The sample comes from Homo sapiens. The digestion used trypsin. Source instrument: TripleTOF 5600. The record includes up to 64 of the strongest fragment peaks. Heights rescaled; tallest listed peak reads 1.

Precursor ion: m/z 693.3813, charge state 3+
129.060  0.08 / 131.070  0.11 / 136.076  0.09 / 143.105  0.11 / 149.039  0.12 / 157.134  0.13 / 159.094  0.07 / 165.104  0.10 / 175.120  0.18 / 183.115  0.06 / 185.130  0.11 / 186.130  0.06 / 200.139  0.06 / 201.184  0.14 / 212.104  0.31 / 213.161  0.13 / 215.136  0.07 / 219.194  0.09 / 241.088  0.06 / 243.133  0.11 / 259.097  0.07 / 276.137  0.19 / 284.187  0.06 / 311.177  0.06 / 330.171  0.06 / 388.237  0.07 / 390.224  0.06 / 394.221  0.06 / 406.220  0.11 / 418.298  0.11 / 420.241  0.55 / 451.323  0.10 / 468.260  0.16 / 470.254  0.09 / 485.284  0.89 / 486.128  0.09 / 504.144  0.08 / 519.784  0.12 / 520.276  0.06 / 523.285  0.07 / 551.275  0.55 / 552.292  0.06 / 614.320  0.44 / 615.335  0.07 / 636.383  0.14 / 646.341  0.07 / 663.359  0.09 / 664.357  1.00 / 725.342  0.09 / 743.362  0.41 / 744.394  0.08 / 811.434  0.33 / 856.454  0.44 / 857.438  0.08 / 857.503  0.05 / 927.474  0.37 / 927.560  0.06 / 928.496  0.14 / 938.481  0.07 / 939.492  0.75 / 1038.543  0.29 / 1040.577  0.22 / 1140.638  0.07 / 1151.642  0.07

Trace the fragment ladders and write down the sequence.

At charge 3+, a precursor m/z of 693.3813 gives a neutral mass of 2077.122 Da.

For the y series, read from the C-terminus and start from water plus a proton (19.018):
y1 175.120: +156.102 = R
y3 388.237: +213.117 = a gap that may be G + R, or N + V (this step gives no order)
y4 485.284: +97.047 = P
y5 614.320: +129.036 = E
y6 743.362: +129.042 = E
y7 856.454: +113.092 = L/I
y8 927.474: +71.020 = A
y9 1040.577: +113.103 = L/I
Going from the last y ion to the whole peptide (MH+): 1037.55 = a gap (residues unknown)

Stepping through the b ions from the N-terminus, beginning from a proton (1.007):
b1 420.241: +419.234 = D with the terminal +304.21
b2 551.275: +131.034 = M
b3 664.357: +113.082 = L/I
b4 811.434: +147.077 = F
b5 939.492: +128.058 = Q
b6 1038.543: +99.051 = V
b7 1151.642: +113.099 = L/I

Partial sequence: [iTRAQ8plex]-DMLFQVLALEEP[213.117]R. L is written for L/I.

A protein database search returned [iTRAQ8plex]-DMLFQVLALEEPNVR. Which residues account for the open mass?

213.117: NV, 213.111 by calculation
Calculated mass 2077.118 Da; observed 2077.122 Da.

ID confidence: 0.99
Peak labels:
175.120: y1
388.237: y3
485.284: y4
614.320: y5
743.362: y6
856.454: y7
927.474: y8
1040.577: y9
420.241: b1
551.275: b2
664.357: b3
811.434: b4
939.492: b5
1038.543: b6
1151.642: b7
468.260: y4-17
523.285: a2
157.134: internal LA-28
185.130: internal LA
212.104: internal PN
213.161: internal VL
243.133: internal LE
276.137: internal FQ